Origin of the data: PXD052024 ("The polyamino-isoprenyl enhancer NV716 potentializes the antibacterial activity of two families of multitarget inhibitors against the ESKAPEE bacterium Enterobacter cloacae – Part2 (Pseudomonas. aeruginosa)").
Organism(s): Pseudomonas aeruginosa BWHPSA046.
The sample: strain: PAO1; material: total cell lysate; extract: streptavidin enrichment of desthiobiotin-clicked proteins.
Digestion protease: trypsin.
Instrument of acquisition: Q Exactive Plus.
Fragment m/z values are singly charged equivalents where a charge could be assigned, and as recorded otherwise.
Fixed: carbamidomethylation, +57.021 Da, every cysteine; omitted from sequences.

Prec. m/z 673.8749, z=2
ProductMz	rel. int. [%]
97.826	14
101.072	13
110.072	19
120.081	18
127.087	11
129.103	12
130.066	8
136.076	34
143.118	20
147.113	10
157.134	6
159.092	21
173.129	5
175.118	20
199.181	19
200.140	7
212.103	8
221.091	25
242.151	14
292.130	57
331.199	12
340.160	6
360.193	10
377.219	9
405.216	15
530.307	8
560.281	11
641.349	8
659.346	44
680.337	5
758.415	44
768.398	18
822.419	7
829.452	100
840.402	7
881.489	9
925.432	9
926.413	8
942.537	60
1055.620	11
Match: YGALLAVEQLNR 0.99
Monoisotopic mass: 1345.7354 Da
Precursor mass error: -0.1 ppm
Matched intensity: 61%
Cleavages seen: 8 of 11
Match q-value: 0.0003
Source protein: Aliphatic amidase expression-regulating protein (amiC, P27017)
Protein positions: 29-40
Observed mass: 1345.735 Da
Stretches of unproven order: Y1-G2, Q9-N11
Fragment annotation: {"175.118": "y_1 +R", "530.307": "y_4 +QLN", "659.346": "y_5 +E", "758.415": "y_6 +V", "829.452": "y_7 +A", "942.537": "y_8 +L", "1055.620": "y_9 +L", "221.091": "b_2 +YG", "292.130": "b_3 +A", "405.216": "b_4 +L", "377.219": "a_4", "242.151": "int(QL)", "101.072": "imm. Q", "136.076": "imm. Y"}